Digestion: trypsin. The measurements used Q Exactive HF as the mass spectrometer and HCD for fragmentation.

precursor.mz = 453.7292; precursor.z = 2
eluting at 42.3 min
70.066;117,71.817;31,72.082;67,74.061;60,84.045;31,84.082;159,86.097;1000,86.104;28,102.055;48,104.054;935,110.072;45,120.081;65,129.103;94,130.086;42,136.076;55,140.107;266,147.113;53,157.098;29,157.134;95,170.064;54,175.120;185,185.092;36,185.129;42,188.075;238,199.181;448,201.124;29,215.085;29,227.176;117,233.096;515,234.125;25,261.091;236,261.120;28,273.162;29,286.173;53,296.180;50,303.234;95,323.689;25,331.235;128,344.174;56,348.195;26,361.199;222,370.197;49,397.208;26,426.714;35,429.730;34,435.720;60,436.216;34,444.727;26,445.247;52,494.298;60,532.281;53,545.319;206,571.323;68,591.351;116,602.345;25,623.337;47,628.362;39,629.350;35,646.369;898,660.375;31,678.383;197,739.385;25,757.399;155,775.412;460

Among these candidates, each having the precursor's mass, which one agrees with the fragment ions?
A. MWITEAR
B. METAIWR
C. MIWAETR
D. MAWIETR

Answer B: METAIWR. Per candidate, the matched b and y ions number 2 for A, 8 for B, 2 for C and 2 for D.

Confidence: firm, 98%
Fragment assignments: 86.097 (imm. L/I), 104.054 (imm. M), 646.369 (y5), 233.096 (a2), 775.412 (y6), 261.091 (b2), 361.199 (y2), 545.319 (y4), 175.120 (y1), 757.399 (y6-H2O), 157.134 (AI-CO internal), 74.061 (imm. T), 344.174 (y2-NH3), 102.055 (imm. E), 185.129 (AI internal), 628.362 (y5-H2O), 84.045 (imm. E-H2O), 273.162 (y4(2+)), 444.727 (parent-H2O(2+)), 323.689 (y5(2+))